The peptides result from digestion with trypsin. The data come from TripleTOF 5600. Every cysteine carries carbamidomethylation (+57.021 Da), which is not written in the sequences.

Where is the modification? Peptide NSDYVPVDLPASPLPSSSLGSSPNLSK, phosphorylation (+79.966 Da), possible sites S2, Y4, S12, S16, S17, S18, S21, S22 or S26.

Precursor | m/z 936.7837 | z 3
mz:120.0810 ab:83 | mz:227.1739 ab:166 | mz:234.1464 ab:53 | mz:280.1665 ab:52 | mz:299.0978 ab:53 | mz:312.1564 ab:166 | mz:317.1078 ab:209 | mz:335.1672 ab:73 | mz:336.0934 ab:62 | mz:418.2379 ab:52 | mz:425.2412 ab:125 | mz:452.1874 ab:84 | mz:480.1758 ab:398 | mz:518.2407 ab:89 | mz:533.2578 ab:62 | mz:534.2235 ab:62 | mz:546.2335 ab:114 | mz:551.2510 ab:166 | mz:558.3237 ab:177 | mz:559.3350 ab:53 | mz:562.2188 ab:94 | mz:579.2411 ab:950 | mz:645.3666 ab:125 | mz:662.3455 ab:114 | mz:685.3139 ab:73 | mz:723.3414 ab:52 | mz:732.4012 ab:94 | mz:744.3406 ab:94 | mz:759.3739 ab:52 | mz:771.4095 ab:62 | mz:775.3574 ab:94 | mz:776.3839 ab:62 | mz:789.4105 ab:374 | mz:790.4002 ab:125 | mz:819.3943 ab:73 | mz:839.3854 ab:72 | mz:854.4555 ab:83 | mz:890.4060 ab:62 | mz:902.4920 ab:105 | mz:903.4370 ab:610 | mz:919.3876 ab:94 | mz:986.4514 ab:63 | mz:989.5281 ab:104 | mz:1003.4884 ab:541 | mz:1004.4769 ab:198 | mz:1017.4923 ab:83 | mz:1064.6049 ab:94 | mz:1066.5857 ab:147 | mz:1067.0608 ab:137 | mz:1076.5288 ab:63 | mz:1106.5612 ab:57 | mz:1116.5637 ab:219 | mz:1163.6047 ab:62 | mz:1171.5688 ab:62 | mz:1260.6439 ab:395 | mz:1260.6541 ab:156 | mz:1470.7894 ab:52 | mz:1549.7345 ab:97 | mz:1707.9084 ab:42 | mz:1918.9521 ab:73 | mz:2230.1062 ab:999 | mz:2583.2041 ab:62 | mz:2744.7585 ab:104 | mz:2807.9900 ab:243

The site of modification is S12; the peptide is NSDYVPVDLPAS(ph)PLPSSSLGSSPNLSK. ion(s): y12+ at 1163.6047, y13+ at 1260.6439 and y15+ at 1470.7894 | fits: S12 | does not fit: S16. The observation of y12+ at 1163.6047, y13+ at 1260.6439 and y15+ at 1470.7894 is consistent with S12 and inconsistent with S17. Evidence: y10+ at 989.5281, y12+ at 1163.6047 and y13+ at 1260.6439. Fits S12. Does not fit S18.

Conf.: 99%
Peak labels: 234.1464: y2+; 299.0978: b3-H2O+; 312.1564: int PVD; 317.1078: b3+; 336.0934: int PAS(ph); 425.2412: int PVDL; 480.1758: b4+; 546.2335: int PAS(ph)PL; 551.2510: a5+; 558.3237: y5+; 562.2188: b5-NH3+; 579.2411: b5+; 645.3666: y6+; 732.4012: y7+; 771.4095: y8-H2O+; 775.3574: b7+; 789.4105: y8+; 819.3943: y16++; 854.4555: y18-H3PO4++; 890.4060: b8+; 902.4920: y9+; 903.4370: y18++; 986.4514: b9-NH3+; 989.5281: y10+; 1003.4884: b9+; 1017.4923: y20++; 1066.5857: y22-H3PO4++; 1106.5612: y22-H2O++; 1163.6047: y12+; 1171.5688: b11+; 1260.6439: y13+; 1470.7894: y15+; 1707.9084: y18-H3PO4+; 1918.9521: y19+; 2230.1062: y22+